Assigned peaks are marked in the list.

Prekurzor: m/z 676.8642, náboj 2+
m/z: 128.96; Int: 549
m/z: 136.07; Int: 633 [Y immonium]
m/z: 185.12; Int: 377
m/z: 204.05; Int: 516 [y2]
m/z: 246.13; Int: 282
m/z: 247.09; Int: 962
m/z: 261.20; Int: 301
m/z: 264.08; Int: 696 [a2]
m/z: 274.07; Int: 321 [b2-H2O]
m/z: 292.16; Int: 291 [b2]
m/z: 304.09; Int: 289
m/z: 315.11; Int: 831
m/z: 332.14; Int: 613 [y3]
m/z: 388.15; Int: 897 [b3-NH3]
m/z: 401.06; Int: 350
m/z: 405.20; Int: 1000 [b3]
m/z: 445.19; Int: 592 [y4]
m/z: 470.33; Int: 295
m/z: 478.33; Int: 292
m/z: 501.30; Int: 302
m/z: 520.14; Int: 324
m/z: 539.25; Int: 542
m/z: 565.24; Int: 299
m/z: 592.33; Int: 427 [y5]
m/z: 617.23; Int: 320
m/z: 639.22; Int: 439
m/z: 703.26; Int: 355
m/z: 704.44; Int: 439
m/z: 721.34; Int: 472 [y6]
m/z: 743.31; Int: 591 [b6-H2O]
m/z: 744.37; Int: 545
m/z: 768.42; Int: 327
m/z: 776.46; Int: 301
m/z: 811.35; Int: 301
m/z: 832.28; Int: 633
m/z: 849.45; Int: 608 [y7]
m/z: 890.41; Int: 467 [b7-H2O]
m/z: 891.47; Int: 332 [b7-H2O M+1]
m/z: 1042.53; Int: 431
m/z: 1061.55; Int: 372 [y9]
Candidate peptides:
- QYLVQEFIQGK [0.99]
Modified residues: none
Formula: C63H97N15O18
Calculated monoisotopic mass: 1351.7136 Da
Mass error: +0.2 ppm
Matched intensity: 47%
Backbone bonds with an ion: 8 of 10
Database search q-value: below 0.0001
Observed mass: 1351.714 Da
Order not shown by the fragments: Q1-Y2, G10-K11

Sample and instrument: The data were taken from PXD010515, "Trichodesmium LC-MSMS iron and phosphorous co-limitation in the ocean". Origin (species): Trichodesmium erythraeum IMS101. Sample details: strain: IMS101. The sample was digested using trypsin. Note that the instrument was Orbitrap Fusion. Fragment tolerance: 0.5 m/z.